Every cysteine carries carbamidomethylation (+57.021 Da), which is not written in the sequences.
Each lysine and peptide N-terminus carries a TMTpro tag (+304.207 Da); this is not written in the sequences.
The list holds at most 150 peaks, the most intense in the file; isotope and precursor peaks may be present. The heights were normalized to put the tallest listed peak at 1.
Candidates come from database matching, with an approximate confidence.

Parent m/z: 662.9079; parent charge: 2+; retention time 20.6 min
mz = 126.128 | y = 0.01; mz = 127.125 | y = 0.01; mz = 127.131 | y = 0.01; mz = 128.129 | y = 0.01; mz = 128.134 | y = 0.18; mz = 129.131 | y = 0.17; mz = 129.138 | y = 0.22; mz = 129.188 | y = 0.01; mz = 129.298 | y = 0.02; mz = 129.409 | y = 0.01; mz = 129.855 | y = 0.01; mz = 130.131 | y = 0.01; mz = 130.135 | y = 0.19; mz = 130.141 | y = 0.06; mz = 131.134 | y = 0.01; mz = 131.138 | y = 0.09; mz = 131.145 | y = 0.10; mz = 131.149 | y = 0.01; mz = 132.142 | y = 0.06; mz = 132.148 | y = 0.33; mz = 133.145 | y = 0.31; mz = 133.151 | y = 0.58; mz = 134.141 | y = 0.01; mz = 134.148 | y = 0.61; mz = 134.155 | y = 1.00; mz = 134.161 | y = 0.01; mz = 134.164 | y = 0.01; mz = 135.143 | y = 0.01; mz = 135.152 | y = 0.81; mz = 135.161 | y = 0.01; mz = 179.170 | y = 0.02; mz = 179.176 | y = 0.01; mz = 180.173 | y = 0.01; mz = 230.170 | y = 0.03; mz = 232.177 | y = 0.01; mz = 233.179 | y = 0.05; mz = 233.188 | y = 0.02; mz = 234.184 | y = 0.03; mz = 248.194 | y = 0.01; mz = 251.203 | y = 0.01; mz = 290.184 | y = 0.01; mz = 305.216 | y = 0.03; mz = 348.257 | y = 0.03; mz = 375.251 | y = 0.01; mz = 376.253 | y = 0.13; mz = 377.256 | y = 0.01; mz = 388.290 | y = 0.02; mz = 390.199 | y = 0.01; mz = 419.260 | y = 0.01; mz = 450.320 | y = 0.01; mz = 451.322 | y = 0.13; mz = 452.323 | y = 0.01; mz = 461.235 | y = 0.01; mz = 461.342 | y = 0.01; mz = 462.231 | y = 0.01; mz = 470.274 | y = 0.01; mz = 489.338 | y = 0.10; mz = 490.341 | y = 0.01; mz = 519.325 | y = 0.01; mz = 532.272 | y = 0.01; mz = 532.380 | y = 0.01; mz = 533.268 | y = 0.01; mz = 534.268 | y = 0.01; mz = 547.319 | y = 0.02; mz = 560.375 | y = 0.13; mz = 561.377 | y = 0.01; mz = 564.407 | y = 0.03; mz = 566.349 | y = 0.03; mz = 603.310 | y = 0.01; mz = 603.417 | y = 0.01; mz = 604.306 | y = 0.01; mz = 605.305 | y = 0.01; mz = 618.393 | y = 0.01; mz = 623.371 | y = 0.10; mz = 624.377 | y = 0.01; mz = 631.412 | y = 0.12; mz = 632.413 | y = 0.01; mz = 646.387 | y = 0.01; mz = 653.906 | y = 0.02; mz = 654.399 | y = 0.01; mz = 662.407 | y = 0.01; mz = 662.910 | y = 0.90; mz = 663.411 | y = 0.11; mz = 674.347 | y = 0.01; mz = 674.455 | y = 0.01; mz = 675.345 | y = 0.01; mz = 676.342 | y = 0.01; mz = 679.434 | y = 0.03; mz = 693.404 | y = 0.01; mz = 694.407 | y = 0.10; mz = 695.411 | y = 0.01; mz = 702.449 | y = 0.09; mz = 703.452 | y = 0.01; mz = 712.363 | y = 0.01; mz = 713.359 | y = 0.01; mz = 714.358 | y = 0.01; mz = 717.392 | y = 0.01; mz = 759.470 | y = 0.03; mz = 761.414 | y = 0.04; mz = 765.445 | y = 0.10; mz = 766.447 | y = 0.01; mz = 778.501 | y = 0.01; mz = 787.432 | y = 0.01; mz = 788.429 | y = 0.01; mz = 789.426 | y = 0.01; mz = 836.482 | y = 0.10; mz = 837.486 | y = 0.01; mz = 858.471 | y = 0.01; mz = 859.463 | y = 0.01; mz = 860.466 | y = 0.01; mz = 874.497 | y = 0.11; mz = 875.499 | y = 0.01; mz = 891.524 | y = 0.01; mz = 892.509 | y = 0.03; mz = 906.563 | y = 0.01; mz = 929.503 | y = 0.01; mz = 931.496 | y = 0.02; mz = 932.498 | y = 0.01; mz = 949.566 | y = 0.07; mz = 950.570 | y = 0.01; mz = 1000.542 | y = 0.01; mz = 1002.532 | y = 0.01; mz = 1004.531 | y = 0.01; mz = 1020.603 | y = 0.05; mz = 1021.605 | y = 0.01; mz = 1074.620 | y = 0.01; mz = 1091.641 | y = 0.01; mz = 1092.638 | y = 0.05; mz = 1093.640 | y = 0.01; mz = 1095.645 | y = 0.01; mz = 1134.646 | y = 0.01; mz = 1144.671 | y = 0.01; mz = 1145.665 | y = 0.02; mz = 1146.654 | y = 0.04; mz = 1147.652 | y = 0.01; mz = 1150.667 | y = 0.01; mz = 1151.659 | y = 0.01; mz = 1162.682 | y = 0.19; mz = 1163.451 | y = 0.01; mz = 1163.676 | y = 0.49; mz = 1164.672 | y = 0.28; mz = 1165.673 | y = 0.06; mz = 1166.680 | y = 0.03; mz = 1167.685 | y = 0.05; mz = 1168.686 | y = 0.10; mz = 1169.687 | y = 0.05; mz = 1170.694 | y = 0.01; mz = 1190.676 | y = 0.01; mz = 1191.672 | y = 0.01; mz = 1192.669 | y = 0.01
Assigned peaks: 451.322 -> y1 +K, 566.349 -> y2 +D, 623.371 -> y3 +G, 694.407 -> y4 +A, 765.445 -> y5 +A, 836.482 -> y6 +A, 949.566 -> y7 +L, 376.253 -> b1 +A, 489.338 -> b2 +L, 560.375 -> b3 +A, 631.412 -> b4 +A, 702.449 -> b5 +A, 759.470 -> b6 +G, 874.497 -> b7 +D, 348.257 -> a1, 461.342 -> a2, 532.380 -> a3, 603.417 -> a4, 674.455 -> a5, 653.906 -> prec-H2O++, 662.910 -> prec++, 305.216 -> whole tag, 126.128 -> reporter ion, 127.125 -> reporter ion, 127.131 -> reporter ion, 128.129 -> reporter ion, 128.134 -> reporter ion, 129.131 -> reporter ion, 129.138 -> reporter ion, 130.131 -> reporter ion, 130.135 -> reporter ion, 130.141 -> reporter ion, 131.134 -> reporter ion, 131.138 -> reporter ion, 131.145 -> reporter ion, 131.149 -> reporter ion, 132.142 -> reporter ion, 132.148 -> reporter ion, 133.145 -> reporter ion, 133.151 -> reporter ion, 134.141 -> reporter ion, 134.148 -> reporter ion, 134.155 -> reporter ion, 135.143 -> reporter ion, 135.152 -> reporter ion, 135.161 -> reporter ion, 377.256 -> b1 isotope, 452.323 -> y1 isotope, 490.341 -> b2 isotope, 561.377 -> b3 isotope, 624.377 -> y3 isotope, 632.413 -> b4 isotope, 663.411 -> prec++ isotope, 695.411 -> y4 isotope, 703.452 -> b5 isotope, 766.447 -> y5 isotope, 837.486 -> y6 isotope, 875.499 -> b7 isotope, 950.570 -> y7 isotope
Top candidate: ALAAAGDK (confident)
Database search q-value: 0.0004 | Taxon: Mus musculus | Precursor neutral mass: 1323.801 Da | Cleavage: one end was not made by the enzyme

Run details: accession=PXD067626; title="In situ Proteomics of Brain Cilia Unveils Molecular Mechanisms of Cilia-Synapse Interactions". In terms of species, the sample is from Mus musculus. The sample was digested using trypsin. Fragmentation mode: HCD.